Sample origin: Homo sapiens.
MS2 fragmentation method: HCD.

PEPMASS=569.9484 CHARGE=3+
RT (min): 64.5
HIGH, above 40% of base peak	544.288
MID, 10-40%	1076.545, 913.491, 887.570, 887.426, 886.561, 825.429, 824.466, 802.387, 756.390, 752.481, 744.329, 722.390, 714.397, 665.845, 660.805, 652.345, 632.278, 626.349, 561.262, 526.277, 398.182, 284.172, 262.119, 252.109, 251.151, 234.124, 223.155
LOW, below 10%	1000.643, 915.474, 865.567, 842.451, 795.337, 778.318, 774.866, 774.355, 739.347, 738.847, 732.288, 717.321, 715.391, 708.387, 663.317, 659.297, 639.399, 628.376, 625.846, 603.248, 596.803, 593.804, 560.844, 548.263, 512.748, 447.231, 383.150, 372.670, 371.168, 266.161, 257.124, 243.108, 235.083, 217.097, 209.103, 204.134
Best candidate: NFNQQYAQGIPYHK
Confidence: very strong
Chemical formula: C78H110N22O22; Theoretical neutral mass: 1706.8165 Da; Bonds covered: 8 of 13; Protein's organism: Homo sapiens; Stretches of unproven order: N1-F2, N3-Q5, G9-I10, H13-K14
Peak identities: a2 at 234.124, int. AQG at 257.124, b2 at 262.119, y2-H2O at 266.161, y2 at 284.172, int. NQQ at 371.168, int. PYH at 398.182, y3 at 447.231, y4-H2O at 526.277, y4 at 544.288, b5 at 632.278, y6 at 714.397, b6-NH3 at 778.318, b6 at 795.337, y7-NH3 at 825.429, y7 at 842.451, y8 at 913.491, y9 at 1076.545